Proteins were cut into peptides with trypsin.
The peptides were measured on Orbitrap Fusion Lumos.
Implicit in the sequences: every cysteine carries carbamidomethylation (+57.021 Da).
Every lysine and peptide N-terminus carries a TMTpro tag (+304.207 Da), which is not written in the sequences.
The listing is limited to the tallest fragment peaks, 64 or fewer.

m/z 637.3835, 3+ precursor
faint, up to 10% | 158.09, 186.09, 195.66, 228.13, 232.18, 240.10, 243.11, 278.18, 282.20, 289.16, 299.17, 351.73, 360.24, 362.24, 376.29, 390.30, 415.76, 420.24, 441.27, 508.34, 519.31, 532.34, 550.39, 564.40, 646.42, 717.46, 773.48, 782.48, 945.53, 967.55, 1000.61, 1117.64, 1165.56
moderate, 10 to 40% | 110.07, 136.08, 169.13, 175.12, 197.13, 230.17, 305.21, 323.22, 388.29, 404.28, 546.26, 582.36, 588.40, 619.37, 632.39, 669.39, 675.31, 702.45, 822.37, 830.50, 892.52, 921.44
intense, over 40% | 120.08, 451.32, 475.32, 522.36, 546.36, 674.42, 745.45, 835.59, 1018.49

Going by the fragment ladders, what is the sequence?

Precursor record: m/z 637.3835 | charge 3+ | neutral mass 1909.129 Da.

In the y series, reading runs from the C-terminus and begins at water plus a proton (19.018):
y1 451.32: +432.30 = K(+304.21)
y2 582.36: +131.04 = M
y3 669.39: +87.03 = S
y4 782.48: +113.09 = L/I
y6 967.55: +185.07 = possibly A + N, or G + Q (order not shown)
Step from the last y ion to MH+: 942.59 = an unassigned stretch

b series, N-terminal end first, starting from the mass of a proton (1.007):
b1 404.28: +403.27 = V with the terminal +304.21
b2 475.32: +71.04 = A
b3 588.40: +113.08 = L/I
b4 702.45: +114.05 = N
b5 830.50: +128.05 = Q
b7 1000.61: +170.11 = possibly A + V, or G + L/I (order not shown)

The complement of y 967.55 lies 113.09 from b 830.50: L/I
The complement of y 967.55 lies 57.02 from b 1000.61: G
The complement of y 782.48 lies 128.05 from b 1000.61: Q

It matches VALNQIGQISMK, which is 1909.132 Da by calculation. Telling L from I takes more than these masses.

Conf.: 0.99
Interpreted peaks: 299.17 internal-ALN | 305.21 cleaved tag | 376.29 a1 | 404.28 b1 | 451.32 y1 | 475.32 b2 | 582.36 y2 | 588.40 b3 | 669.39 y3 | 702.45 b4 | 782.48 y4 | 830.50 b5 | 892.52 y5-H2O | 967.55 y6 | 1000.61 b7